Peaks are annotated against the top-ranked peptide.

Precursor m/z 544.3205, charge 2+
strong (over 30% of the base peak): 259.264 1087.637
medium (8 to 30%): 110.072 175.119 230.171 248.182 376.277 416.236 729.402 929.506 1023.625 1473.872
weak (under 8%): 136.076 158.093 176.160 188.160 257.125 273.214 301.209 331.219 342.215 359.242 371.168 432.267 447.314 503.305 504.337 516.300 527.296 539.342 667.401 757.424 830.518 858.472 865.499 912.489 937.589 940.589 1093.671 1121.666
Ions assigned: {"y1 +R": 175.12, "y3 +IA": 359.24, "y7": 757.42, "b1 +(tmt)-T": 331.22, "b2 +T": 432.27, "b3 +A": 503.31, "b5 +PE": 729.40, "y1-NH3": 158.09, "y3-NH3": 342.22, "precursor": 1087.64, "whole tag": 230.17}
Leading candidate: (tmt)-TTAPEIAR (fairly confident, 90%)
Modifications: a TMT 6/10/11-plex tag on the N-terminus; Chemical formula: C44[13C]4H83N12[15N]O15; Calculated monoisotopic mass: 1086.6236 Da; Intensity explained: 31%; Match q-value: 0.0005; Species: Bacillus subtilis; Precursor neutral mass: 1086.626 Da

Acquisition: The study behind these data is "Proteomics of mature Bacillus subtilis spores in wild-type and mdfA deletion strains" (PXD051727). Sample species: Bacillus subtilis PY79. Sample details: strain: PY79; material: mature spores; extract: high pH reversed-phase peptide fraction; fraction: 4. Protease: trypsin. The measurements were made on Orbitrap Fusion.